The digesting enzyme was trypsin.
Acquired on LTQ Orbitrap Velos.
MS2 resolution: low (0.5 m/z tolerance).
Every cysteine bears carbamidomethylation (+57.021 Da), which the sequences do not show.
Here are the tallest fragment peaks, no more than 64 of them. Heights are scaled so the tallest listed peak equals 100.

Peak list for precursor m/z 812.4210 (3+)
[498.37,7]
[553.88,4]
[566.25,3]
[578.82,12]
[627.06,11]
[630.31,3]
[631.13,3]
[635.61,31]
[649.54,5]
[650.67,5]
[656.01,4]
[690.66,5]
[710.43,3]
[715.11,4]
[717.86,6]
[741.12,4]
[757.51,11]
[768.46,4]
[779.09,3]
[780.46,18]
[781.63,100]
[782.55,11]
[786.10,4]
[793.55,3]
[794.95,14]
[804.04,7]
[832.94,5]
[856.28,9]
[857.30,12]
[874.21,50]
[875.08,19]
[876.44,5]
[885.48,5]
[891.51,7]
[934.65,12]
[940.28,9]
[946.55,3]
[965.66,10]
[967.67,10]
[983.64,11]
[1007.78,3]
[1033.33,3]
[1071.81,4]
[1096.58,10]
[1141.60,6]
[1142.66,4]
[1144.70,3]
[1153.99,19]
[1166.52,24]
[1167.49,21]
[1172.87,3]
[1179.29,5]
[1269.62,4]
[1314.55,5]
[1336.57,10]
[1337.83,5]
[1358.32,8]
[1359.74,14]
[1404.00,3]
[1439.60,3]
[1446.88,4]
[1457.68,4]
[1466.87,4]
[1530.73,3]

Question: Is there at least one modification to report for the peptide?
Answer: No.

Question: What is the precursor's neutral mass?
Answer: Neutral mass: 2434.241 Da; formula: (m/z − 1.00728) × 3.

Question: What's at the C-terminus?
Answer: Lysine, i.e. K.

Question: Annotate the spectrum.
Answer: 940.28 [y7], 1166.52 [y9 +PE], 1336.57 [y11 +GI], 781.63 [y13(2+) +PK], 967.67 [y16(2+) +KED], 1096.58 [y18(2+) +EE], 1153.99 [y19(2+) +D], 630.31 [b5], 874.21 [b7 +ED], 578.82 [b10(2+) +PKG], 1269.62 [b11 +I], 635.61 [b11(2+)], 741.12 [b6-H2O], 856.28 [b7-H2O], 857.30 [b7-NH3], 875.08 [b7 M+1], 1167.49 [y9 M+1]

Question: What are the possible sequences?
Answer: KDEEKEDPKGIPEFWLTVFK - secure, 99%

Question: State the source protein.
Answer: Nucleosome assembly protein 1-like 1 (NAP1L1, P55209), residues 157 to 176.

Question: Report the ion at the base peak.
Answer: m/z 781.63 is y13(2+): the last 13 residues (PKGIPEFWLTVFK), charge 2+.

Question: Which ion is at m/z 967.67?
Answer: m/z: 967.67 | Ion: y16(2+) | Description: the last 16 residues (KEDPKGIPEFWLTVFK), charge 2+

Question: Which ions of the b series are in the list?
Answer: b5, b7, b10 and b11.